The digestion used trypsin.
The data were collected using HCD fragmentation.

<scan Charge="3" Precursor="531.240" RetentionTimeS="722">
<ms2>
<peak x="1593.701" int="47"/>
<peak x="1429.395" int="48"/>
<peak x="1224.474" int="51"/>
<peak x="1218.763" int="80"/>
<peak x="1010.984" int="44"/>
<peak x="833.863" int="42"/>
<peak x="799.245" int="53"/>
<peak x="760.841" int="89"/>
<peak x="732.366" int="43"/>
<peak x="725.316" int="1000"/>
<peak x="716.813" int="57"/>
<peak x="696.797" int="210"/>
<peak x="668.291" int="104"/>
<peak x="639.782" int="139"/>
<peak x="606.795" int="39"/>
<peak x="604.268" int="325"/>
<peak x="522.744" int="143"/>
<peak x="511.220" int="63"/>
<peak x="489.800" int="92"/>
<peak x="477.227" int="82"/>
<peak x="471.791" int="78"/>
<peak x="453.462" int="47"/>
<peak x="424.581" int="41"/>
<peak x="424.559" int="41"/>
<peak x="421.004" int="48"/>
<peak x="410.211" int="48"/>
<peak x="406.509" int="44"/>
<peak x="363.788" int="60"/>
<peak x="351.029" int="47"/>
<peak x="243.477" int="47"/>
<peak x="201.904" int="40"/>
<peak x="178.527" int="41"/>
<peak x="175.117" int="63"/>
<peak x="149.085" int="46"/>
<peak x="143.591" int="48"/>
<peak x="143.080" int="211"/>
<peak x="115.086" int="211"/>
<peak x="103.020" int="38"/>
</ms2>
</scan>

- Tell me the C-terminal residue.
  The residue is arginine (R).

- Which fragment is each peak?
  115.086	a(2)+
143.080	b(2)+
175.117	y(1)+
511.220	b(8)-H2O+
604.268	y(11)++
639.782	y(12)++
668.291	y(13)++
696.797	y(14)++
716.813	y(15)-NH3++
725.316	y(15)++
732.366	y(6)+
760.841	y(16)++

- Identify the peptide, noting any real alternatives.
  AAGGGAGSSEDDAQSRR
Probability correct: 0.99
Alternative assignments: n/a